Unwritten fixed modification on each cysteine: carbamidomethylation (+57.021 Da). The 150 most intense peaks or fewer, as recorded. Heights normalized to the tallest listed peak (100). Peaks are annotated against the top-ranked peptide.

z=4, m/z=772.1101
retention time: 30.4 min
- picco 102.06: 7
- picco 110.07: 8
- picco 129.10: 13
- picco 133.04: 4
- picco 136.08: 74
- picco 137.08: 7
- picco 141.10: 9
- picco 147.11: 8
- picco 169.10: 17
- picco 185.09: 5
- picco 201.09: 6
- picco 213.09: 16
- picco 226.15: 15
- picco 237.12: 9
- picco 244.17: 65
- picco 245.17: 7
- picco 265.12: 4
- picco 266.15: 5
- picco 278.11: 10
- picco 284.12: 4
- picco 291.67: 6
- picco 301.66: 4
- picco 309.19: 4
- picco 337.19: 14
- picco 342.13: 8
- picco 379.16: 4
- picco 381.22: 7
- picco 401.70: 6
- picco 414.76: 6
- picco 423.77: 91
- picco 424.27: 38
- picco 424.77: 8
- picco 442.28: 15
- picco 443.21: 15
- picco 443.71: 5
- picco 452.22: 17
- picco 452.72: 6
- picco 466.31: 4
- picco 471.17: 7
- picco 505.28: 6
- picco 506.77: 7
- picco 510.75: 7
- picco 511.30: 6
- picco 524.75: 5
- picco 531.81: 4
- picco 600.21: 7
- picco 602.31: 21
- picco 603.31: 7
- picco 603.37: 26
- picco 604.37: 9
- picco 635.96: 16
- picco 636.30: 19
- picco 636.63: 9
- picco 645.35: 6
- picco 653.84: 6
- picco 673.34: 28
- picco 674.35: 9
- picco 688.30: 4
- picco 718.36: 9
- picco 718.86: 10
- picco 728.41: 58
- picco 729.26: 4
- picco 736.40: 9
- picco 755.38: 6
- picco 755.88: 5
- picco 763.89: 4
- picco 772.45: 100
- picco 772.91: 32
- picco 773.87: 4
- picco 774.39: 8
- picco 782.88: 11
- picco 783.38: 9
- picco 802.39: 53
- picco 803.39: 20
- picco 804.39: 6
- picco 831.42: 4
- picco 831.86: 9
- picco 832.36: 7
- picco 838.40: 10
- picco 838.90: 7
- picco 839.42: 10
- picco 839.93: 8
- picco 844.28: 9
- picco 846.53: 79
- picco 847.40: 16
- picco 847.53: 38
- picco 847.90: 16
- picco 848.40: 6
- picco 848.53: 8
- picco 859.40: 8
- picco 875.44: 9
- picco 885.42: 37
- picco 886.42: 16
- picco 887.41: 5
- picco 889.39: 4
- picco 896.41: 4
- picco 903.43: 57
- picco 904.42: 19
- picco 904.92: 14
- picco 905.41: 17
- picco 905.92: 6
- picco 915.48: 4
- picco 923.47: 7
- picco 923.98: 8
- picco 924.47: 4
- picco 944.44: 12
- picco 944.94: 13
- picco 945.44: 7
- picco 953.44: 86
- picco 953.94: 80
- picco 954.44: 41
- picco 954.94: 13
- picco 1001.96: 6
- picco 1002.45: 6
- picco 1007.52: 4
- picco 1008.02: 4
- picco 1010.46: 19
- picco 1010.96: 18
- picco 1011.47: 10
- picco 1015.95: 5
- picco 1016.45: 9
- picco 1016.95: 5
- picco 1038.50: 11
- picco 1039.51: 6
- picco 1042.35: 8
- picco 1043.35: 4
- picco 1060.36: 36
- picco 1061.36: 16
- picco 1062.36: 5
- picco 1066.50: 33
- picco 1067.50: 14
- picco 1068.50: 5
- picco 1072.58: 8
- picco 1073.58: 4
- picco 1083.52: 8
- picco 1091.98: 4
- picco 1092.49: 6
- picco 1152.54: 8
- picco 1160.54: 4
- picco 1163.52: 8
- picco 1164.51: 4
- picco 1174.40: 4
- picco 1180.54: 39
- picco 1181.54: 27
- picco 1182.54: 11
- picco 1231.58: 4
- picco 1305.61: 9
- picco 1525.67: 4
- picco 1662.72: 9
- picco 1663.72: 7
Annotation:
y7^2 423.77
y16^2 953.44
y16^2 isotope 953.94
y7 846.53
imm. Y 136.08
y2 244.17
b8 903.43
b7 802.39
y16^2 2nd isotope 954.44
b10 1180.54
y7^2 isotope 424.27
y7 isotope 847.53
b8-H2O 885.42
b9 1066.50
b6 673.34
b10 isotope 1181.54
int. PRVIH 603.37
b5 602.31
b7 isotope 803.39
y16^3 isotope 636.30
y17^2 1010.46
y17^2 isotope 1010.96
b8^2 452.22
b8-H2O isotope 886.42
y14^2 847.40
y16^3 635.96
int. PD 213.09
y14^2 isotope 847.90
b4 442.28
b8-H2O^2 443.21
y2-H2O 226.15
b9 isotope 1067.50
y1-H2O 129.10
y16-H2O^2 isotope 944.94
y16^2 3rd isotope 954.94
y16-H2O^2 944.44
a9 1038.50
b10 2nd isotope 1182.54
y13^2 782.88
y12^2 isotope 718.86
int. YN 278.11
y17^2 2nd isotope 1011.47
y14-H2O^2 838.40
int. TY-CO 237.12
a8 875.44
y13^2 isotope 783.38
y16^3 2nd isotope 636.63
y12^2 718.36
int. PRVIH isotope 604.37
b6 isotope 674.35
b10-NH3 1163.52
a7 774.39
y7 2nd isotope 848.53
y7^2 2nd isotope 424.77
int. PDE 342.13
imm. H 110.07
a10 1152.54
y1 147.11
imm. E 102.06
int. PDEEE 600.21
b5 isotope 603.31
int. PDEE 471.17
y2 isotope 245.17
y14-H2O^2 isotope 838.90
y3 381.22
imm. Y isotope 137.08
y16-H2O^2 2nd isotope 945.44
b8^2 isotope 452.72
a6 645.35
b7 2nd isotope 804.39
b7^2 401.70
y11^2 653.84
y14^2 2nd isotope 848.40
y17-NH3^2 isotope 1002.45
int. AE 201.09
a9 isotope 1039.51
y17-NH3^2 1001.96
b8-H2O^2 isotope 443.71
b9-H2O^2 524.75
b9 2nd isotope 1068.50
int. PD-CO 185.09
int. PRVI 466.31
y9^2 531.81
imm. C(cam) 133.04
b5^2 301.66
int. PDEEEE 729.26
int. TYN 379.16
y13-H2O^2 773.87
b12-NH3^2 688.30
int. TY 265.12
Sequence: RVSVCAETYNPDEEEEDTDPRVIHPK
How sure: very strong
Other possibilities: none
Mods: only the fixed ones | Matched intensity: 72% | From protein: cAMP-dependent protein kinase type II-alpha regulatory subunit (PRKAR2A, P13861) | Protein's organism: Homo sapiens | Observed mass: 3084.411 Da | Order taken from the database: R1-V4, P11-D12, E16-D17, T18-D19, P20-I23

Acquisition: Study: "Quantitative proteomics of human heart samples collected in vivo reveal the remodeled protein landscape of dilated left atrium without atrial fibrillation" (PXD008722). Source species: Homo sapiens. Sample conditions: material: right atrium biopsy; clinical group: mitral valve regurgitation; fraction: 2. Proteolysis: trypsin. Instrument: Q Exactive, HCD.